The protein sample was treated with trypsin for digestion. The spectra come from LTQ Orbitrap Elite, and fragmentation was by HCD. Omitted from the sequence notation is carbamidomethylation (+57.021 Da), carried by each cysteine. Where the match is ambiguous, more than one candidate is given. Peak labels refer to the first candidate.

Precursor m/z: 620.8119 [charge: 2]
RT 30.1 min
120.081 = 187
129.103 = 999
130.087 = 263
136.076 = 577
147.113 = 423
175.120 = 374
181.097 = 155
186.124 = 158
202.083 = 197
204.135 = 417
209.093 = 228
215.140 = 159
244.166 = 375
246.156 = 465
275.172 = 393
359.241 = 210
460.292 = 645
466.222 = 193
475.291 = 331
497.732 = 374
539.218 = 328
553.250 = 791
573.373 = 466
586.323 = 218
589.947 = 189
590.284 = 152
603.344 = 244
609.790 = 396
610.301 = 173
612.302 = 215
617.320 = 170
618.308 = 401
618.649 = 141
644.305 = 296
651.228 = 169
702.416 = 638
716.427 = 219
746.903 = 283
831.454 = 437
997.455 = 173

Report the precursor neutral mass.
It comes to 1239.609 Da, via (m/z − 1.00728) × 2.

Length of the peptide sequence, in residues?
Peptide length = 11 residues.

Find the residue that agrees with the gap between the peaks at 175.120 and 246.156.
Taking the difference yields 71.036, in agreement with alanine (A), residue mass 71.037.

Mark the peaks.
175.12 (y1 +R); 246.16 (y2 +A); 359.24 (y3 +I); 460.29 (y4 +T); 573.37 (y5 +L); 702.42 (y6 +E); 831.45 (y7 +E); 209.09 (b2 +(pyro)-QP); 651.23 (b6-NH3); 181.10 (a2); 612.30 (parent-NH3 2+)

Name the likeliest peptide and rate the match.
#1 (pyro)-QPSNEELTIAR: firm